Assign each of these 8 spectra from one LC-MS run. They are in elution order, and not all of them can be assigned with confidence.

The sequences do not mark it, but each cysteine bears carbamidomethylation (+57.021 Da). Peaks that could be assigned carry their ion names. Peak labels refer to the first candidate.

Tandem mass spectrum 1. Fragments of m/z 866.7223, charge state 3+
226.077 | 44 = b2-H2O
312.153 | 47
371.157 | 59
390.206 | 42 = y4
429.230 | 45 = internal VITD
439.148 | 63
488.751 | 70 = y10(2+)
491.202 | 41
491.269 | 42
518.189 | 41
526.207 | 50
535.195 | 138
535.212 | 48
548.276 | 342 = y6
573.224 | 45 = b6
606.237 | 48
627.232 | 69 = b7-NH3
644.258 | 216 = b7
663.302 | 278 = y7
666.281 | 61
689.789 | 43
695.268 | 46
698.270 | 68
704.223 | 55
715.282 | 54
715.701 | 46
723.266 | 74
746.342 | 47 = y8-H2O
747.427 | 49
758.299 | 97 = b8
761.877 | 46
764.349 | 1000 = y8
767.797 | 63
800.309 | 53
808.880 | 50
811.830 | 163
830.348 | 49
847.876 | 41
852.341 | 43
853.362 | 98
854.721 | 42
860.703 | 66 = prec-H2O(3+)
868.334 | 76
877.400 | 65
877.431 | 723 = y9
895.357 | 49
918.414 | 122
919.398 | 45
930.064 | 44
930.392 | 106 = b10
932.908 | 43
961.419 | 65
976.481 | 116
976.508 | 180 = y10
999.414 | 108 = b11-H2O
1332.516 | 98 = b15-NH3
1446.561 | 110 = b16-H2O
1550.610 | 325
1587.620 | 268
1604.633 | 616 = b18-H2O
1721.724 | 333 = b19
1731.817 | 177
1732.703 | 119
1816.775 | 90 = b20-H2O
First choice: ENAGSNANATSSGSTDSAVITDGTSGAR, 0.90
Monoisotopic mass: 2597.1437 Da
Bond coverage: 10 of 27
From protein: Transcriptional regulator MIT1 (MIT1, P40002)
Species: Saccharomyces cerevisiae
Measured neutral mass: 2597.145 Da

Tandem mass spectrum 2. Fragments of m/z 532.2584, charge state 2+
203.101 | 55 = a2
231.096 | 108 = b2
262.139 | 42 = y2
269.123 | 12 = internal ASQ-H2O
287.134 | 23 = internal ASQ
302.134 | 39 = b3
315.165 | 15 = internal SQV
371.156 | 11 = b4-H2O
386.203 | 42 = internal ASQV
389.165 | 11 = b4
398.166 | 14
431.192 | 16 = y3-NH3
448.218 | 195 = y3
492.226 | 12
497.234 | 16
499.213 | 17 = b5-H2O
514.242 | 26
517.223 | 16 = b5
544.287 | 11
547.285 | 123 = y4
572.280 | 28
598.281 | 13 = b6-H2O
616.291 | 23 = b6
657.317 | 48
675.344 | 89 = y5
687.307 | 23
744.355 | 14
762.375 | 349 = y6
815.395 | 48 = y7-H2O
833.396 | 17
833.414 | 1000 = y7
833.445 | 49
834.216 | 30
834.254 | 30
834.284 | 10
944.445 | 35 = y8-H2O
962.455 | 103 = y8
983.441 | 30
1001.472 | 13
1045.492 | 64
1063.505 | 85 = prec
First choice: TEASQVWDK, 0.99
Monoisotopic mass: 1062.4982 Da
Bond coverage: 7 of 8
From protein: Meiotic sister chromatid recombination protein 1 (MSC1, Q03104)
Species: Saccharomyces cerevisiae
Measured neutral mass: 1062.502 Da

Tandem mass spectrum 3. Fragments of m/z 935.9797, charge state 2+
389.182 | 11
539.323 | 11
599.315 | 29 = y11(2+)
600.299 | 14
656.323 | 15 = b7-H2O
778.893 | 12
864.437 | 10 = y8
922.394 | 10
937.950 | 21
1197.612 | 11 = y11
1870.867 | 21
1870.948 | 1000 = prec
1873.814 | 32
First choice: VTDASSLPHVAELSSTTR, 0.60
Measured neutral mass: 1869.945 Da

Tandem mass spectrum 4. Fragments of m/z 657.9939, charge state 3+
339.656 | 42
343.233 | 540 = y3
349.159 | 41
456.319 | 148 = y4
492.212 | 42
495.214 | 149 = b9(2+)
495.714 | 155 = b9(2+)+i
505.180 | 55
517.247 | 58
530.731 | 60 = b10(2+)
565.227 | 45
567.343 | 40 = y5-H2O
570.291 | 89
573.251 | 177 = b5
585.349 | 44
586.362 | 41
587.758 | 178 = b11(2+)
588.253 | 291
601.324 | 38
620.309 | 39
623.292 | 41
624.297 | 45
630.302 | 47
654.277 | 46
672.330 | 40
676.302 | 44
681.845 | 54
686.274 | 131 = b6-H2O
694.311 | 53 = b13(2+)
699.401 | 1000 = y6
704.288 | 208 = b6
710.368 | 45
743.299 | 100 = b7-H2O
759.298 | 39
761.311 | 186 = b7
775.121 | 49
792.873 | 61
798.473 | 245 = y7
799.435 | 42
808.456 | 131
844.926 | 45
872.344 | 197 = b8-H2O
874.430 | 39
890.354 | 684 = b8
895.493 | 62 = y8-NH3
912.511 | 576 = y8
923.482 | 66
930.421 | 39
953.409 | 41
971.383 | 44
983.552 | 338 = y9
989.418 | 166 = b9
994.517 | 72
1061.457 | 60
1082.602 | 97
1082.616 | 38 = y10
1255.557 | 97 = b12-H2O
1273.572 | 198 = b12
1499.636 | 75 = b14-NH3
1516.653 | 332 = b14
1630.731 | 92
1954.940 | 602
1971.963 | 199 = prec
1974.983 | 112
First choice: EKGEEMGEVANVNEIPVK, 0.99
Monoisotopic mass: 1970.9619 Da
Bond coverage: 11 of 17
From protein: Uncharacterized peptidase YFR006W (YFR006W, P43590)
Species: Saccharomyces cerevisiae
Measured neutral mass: 1970.960 Da

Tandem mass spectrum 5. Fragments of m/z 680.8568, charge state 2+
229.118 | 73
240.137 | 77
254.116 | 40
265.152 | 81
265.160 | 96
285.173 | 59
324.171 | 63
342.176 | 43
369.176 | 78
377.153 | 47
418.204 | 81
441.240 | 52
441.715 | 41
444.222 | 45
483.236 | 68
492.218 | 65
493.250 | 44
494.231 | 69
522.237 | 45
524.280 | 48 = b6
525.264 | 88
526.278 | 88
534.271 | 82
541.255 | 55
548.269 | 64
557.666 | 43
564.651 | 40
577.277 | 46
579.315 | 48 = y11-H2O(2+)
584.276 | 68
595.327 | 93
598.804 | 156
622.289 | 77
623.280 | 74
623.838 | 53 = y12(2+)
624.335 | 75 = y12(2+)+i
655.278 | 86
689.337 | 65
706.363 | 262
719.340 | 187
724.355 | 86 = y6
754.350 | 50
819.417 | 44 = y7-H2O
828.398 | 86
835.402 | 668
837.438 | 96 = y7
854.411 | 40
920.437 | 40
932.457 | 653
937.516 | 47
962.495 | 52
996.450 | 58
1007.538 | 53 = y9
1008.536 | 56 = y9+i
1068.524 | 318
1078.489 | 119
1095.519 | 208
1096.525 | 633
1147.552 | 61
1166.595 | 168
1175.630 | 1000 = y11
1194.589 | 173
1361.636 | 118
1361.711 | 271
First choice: NAPAAVLYEDGLK, 0.90
Monoisotopic mass: 1359.7034 Da
Bond coverage: 5 of 12
From protein: Phosphoenolpyruvate carboxykinase (ATP) (PCK1, P10963)
Species: Saccharomyces cerevisiae
Measured neutral mass: 1359.699 Da

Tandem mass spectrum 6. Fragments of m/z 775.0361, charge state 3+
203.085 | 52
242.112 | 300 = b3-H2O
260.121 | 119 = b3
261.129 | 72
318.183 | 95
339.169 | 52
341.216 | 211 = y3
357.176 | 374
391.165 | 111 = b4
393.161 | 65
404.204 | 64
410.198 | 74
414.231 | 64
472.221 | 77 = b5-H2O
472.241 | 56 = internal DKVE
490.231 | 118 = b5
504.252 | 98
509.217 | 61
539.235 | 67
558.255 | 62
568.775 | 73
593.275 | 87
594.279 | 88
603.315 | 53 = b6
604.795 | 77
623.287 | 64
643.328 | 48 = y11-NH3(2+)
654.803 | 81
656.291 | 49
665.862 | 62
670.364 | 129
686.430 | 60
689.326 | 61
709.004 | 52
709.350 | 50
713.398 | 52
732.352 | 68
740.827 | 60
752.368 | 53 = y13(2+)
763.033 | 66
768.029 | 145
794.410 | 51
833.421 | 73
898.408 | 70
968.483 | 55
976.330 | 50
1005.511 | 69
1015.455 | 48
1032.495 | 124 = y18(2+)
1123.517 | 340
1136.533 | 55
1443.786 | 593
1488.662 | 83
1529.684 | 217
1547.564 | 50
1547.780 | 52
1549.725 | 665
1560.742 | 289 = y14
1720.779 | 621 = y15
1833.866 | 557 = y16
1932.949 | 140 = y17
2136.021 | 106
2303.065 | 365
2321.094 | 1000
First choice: STAMVLCGSNDDKVEFVEPPK, 0.90
Monoisotopic mass: 2322.0872 Da
Bond coverage: 7 of 20
From protein: tRNA-aminoacylation cofactor ARC1 (ARC1, P46672)
Species: Saccharomyces cerevisiae
Measured neutral mass: 2322.086 Da

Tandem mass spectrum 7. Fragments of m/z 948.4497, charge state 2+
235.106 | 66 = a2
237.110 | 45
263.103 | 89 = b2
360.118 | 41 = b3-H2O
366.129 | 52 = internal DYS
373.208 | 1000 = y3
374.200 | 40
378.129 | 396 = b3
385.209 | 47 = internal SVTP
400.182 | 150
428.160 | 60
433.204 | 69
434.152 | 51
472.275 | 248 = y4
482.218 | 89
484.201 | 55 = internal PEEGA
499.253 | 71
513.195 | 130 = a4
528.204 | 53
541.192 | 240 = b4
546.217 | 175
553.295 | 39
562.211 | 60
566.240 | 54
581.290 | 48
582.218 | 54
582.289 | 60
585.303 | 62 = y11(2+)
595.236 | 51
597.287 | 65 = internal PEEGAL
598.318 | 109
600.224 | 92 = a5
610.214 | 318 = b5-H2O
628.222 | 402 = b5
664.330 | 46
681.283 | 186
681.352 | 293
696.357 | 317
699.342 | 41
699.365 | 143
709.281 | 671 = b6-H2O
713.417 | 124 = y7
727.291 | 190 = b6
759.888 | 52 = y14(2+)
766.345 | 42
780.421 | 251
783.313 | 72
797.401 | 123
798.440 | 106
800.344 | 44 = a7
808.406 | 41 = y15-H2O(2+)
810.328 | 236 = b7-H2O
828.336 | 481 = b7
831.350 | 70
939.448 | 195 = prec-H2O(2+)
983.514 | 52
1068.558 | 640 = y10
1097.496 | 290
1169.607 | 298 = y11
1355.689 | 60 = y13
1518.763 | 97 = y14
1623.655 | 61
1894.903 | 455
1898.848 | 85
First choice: DFDYSVTPEEGALVPEK, 0.99
Monoisotopic mass: 1894.8836 Da
Bond coverage: 9 of 16
From protein: Oxysterol-binding protein homolog 4 (KES1, P35844)
Species: Saccharomyces cerevisiae
Measured neutral mass: 1894.885 Da

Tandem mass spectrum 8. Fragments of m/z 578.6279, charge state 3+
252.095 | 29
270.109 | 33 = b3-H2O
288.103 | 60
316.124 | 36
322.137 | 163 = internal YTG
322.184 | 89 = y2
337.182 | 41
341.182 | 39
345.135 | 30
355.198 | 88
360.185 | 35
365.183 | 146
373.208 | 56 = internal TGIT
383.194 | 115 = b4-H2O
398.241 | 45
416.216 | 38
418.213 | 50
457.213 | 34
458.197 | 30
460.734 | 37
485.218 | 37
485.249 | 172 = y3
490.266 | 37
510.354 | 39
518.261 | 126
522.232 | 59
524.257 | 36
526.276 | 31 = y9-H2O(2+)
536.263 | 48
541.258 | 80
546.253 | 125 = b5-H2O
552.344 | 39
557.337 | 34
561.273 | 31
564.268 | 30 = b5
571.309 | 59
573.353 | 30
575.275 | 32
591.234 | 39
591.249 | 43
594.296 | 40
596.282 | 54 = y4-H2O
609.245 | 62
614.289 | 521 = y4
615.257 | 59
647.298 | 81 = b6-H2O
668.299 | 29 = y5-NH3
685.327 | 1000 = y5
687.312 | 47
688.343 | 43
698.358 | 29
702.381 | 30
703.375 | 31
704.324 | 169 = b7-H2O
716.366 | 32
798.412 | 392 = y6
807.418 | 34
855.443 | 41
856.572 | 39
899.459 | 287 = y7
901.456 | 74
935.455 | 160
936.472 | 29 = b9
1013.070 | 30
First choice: EASIYTGITLAEYFR, 0.99
Monoisotopic mass: 1732.8672 Da
Bond coverage: 7 of 14
From protein: V-type proton ATPase catalytic subunit A (VMA1, P17255)
Species: Saccharomyces cerevisiae
Measured neutral mass: 1732.862 Da

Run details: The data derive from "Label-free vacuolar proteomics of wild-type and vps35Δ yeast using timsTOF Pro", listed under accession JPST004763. Material from Saccharomyces cerevisiae was analysed. Isolated vacuoles digested with the iST kit; label-free DDA-PASEF on a timsTOF Pro; searched against UniProt yeast with PEAKS Studio X at 1% FDR. Protease: trypsin. Recorded on timsTOF Pro.